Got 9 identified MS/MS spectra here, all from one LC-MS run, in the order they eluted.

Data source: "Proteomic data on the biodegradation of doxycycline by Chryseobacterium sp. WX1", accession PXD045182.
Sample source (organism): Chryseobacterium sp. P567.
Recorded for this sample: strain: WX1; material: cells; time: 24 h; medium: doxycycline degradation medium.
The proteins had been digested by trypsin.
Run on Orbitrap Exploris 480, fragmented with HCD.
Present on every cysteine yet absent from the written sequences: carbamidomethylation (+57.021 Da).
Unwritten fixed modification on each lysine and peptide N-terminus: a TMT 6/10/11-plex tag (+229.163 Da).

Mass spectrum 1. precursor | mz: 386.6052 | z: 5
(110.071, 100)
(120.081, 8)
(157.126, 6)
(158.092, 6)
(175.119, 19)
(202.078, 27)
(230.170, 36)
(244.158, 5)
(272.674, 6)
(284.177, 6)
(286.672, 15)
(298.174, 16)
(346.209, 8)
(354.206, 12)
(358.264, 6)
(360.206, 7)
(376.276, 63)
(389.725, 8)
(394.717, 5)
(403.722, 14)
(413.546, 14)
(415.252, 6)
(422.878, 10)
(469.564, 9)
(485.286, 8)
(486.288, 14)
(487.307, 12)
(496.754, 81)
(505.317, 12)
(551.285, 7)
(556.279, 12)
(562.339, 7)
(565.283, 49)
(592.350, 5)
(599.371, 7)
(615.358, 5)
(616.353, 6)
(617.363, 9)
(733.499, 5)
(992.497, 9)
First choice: RGEFSADHHASEK
Confidence: 99%
Could also be: none
Fragment matches: 110.071 imm. H; 496.754 b7^2+; 376.276 y1; 565.283 b8^2+; 230.170 tag ion; 286.672 b3^2+; 403.722 b5^2+; 505.317 y2; 487.307 y2-18; 556.279 b8-18^2+; 422.878 b9^3+; 992.497 b7; 120.081 imm. F; 360.206 b4^2+; 358.264 y1-18; 394.717 b5-18^2+; 244.158 y2-18^2+; 592.350 y3

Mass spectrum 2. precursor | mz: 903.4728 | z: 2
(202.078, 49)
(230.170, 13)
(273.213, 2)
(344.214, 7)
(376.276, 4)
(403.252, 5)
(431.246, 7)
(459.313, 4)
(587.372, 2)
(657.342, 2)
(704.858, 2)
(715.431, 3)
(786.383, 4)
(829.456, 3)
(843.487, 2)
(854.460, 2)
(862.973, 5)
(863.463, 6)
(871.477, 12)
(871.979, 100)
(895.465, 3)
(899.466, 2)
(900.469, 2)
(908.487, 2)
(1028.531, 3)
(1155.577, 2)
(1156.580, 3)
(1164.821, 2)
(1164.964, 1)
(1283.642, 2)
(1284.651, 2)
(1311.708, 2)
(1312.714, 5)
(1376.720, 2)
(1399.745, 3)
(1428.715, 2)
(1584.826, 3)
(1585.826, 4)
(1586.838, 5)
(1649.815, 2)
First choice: NSPEEIQQQM(ox)K
Confidence: 90%
Could also be: none
Fragment matches: 230.170 tag ion; 871.477 a6; 431.246 b2; 344.214 b1; 403.252 a2; 786.383 b5; 376.276 y1; 459.313 y2-64; 715.431 y4-64; 657.342 b4; 587.372 y3-64; 843.487 y5-64; 1311.708 y9-64; 1284.651 b9 isotope; 899.466 b6; 1283.642 b9; 1155.577 b8

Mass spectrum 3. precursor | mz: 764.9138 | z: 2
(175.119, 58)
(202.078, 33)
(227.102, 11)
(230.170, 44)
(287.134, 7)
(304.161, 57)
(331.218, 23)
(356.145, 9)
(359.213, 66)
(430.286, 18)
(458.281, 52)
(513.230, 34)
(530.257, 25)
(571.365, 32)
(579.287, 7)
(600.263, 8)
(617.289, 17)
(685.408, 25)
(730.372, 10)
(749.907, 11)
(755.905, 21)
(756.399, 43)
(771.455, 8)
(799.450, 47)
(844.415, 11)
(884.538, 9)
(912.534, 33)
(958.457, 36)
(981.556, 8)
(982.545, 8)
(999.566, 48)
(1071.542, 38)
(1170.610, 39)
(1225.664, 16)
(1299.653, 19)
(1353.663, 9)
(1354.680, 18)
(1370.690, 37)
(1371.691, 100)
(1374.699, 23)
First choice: EVINNLSPEER
Confidence: 99%
Could also be: none
Fragment matches: 359.213 b1; 175.119 y1; 304.161 y2; 458.281 b2; 999.566 b7; 799.450 b5; 230.170 tag ion; 756.399 precursor-17^2+; 1170.610 y10; 1071.542 y9; 958.457 y8; 513.230 y4-17; 912.534 b6; 571.365 b3; 685.408 b4; 530.257 y4; 331.218 a1; 755.905 precursor-18^2+; 430.286 a2; 617.289 y5; 1225.664 b9; 227.102 internal PE; 844.415 y7; 730.372 y6; 356.145 internal PEE; 884.538 a6; 600.263 y5-17; 981.556 b7-18; 982.545 b7-17; 771.455 a5; 287.134 y2-17

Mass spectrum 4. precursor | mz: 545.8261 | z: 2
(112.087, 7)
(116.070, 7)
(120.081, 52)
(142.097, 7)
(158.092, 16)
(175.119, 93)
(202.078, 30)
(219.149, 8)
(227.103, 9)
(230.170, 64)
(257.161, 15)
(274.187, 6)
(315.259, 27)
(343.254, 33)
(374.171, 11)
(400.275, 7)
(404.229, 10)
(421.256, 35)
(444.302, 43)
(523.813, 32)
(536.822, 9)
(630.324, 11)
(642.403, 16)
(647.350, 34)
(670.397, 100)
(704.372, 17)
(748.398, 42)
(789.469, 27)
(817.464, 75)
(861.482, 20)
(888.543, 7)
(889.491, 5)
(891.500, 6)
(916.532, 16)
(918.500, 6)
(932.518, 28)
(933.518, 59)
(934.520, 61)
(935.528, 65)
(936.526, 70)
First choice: ITPEFVR
Confidence: 95%
Could also be: none
Fragment matches: 670.397 b4; 175.119 y1; 817.464 b5; 230.170 tag ion; 120.081 imm. F; 444.302 b2; 748.398 y6; 421.256 y3; 647.350 y5; 343.254 b1; 789.469 a5; 315.259 a1; 158.092 y1-17; 916.532 b6; 642.403 a4; 257.161 y2-17; 630.324 y5-17; 374.171 internal PEF; 404.229 y3-17; 227.103 internal PE; 536.822 precursor-18^2+; 112.087 imm. R-17; 888.543 a6; 274.187 y2

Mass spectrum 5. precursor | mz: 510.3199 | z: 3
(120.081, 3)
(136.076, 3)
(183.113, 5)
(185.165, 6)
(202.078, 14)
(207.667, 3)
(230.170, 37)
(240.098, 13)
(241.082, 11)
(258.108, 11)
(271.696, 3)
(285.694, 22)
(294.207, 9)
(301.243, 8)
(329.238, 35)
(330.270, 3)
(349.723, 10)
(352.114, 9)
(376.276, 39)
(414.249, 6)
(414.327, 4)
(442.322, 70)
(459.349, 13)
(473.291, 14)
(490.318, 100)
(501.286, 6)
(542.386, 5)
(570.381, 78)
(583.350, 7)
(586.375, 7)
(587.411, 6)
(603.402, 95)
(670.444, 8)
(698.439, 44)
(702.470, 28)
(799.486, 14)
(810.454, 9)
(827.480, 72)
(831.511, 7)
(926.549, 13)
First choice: VIQQEVLNK
Confidence: 99%
Could also be: none
Fragment matches: 490.318 y2; 603.402 y3; 570.381 b3; 827.480 b5; 442.322 b2; 698.439 b4; 376.276 y1; 230.170 tag ion; 329.238 b1; 702.470 y4; 473.291 y2-17; 799.486 a5; 926.549 b6; 240.098 internal QE-18; 258.108 internal QE; 810.454 b5-17; 301.243 a1; 670.444 a4; 831.511 y5; 586.375 y3-17; 542.386 a3; 414.327 a2

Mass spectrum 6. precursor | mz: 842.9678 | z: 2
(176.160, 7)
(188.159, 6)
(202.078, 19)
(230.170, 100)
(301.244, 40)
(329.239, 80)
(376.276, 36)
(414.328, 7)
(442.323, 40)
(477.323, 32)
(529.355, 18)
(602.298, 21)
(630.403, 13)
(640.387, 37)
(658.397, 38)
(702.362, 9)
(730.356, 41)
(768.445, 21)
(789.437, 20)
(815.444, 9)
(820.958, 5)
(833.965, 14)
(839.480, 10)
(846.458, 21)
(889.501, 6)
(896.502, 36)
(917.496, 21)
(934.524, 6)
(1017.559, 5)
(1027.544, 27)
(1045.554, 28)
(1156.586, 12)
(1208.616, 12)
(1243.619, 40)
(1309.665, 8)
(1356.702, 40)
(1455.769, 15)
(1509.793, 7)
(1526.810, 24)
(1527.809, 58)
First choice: VISEMGAQYTK
Confidence: 99%
Could also be: none
Fragment matches: 230.170 tag ion; 329.239 b1; 301.244 a1; 442.323 b2; 1243.619 y9; 1356.702 y10; 658.397 b4; 640.387 y3; 376.276 y1; 896.502 y6; 477.323 y2; 1045.554 b8; 1027.544 y7; 917.496 b7; 846.458 b6; 768.445 y4; 789.437 b5; 529.355 b3; 833.965 precursor-18^2+; 630.403 a4; 1156.586 y8; 1208.616 b9; 839.480 y5; 1309.665 b10; 414.328 a2; 889.501 a7; 1017.559 a8

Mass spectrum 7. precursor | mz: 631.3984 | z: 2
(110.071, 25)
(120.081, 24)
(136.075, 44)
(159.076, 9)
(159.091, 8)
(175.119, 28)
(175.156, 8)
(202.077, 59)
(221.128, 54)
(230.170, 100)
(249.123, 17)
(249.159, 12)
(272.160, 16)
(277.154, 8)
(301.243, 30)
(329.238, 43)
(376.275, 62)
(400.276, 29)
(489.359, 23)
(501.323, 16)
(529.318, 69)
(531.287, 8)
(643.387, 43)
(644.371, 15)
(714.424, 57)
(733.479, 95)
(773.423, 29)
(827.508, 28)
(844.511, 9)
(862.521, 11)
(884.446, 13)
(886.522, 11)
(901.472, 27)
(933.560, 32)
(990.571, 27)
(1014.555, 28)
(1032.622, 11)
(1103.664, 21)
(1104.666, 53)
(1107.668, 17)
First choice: VAEPFIK
Confidence: 98%
Could also be: none
Fragment matches: 230.170 tag ion; 733.479 y4; 529.318 b3; 376.275 y1; 329.238 b1; 933.560 y6; 301.243 a1; 400.276 b2; 120.081 imm. F; 489.359 y2; 501.323 a3; 862.521 y5; 886.522 b6; 844.511 y5-18

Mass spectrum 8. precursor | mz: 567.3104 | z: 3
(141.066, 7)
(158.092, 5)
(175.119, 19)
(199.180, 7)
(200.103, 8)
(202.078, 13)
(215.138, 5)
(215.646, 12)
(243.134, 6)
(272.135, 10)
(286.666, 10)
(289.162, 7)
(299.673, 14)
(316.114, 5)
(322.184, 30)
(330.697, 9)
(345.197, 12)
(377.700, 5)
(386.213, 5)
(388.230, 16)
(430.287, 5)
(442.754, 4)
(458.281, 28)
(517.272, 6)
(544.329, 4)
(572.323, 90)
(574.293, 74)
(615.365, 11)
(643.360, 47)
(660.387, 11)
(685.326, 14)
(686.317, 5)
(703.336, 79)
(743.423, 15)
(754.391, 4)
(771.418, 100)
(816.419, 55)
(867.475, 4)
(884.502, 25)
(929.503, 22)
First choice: DINAQLLEGEVNR
Confidence: 99%
Could also be: none
Fragment matches: 771.418 b5; 572.323 b3; 703.336 y6; 574.293 y5; 816.419 y7; 643.360 b4; 458.281 b2; 884.502 b6; 929.503 y8; 175.119 y1; 388.230 y3; 743.423 a5; 685.326 y6-18; 345.197 b1; 615.365 a4; 272.135 y2-17; 200.103 internal AQ; 289.162 y2; 243.134 internal LE; 517.272 y4; 215.138 internal LE-28; 316.114 internal EGE; 158.092 y1-17; 430.287 a2; 867.475 b6-17; 544.329 a3; 754.391 b5-17

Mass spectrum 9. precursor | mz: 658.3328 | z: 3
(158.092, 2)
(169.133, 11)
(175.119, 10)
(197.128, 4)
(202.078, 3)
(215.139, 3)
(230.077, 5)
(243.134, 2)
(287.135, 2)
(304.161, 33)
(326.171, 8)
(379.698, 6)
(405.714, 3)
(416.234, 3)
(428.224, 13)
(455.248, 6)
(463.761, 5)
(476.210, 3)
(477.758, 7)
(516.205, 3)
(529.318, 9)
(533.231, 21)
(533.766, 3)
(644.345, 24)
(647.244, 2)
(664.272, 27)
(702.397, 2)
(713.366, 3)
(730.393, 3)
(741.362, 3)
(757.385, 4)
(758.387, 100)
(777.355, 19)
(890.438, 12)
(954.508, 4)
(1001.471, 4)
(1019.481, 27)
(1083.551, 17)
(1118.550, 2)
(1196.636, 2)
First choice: EGIDNPVEILMGGDER
Confidence: 99%
Could also be: none
Fragment matches: 758.387 b5; 304.161 y2; 664.272 y6; 1019.481 y9; 644.345 b4; 533.231 y5; 777.355 y7; 1083.551 b8; 890.438 y8; 169.133 internal PV-28; 175.119 y1; 529.318 b3; 326.171 internal PVE; 230.077 internal DN; 954.508 b7; 197.128 internal PV; 1001.471 y9-18; 476.210 y4; 741.362 b5-17; 416.234 b2; 730.393 a5; 516.205 y5-17; 215.139 internal EI-28; 243.134 internal EI; 1196.636 b9; 647.244 y6-17; 1118.550 y10; 158.092 y1-17; 287.135 y2-17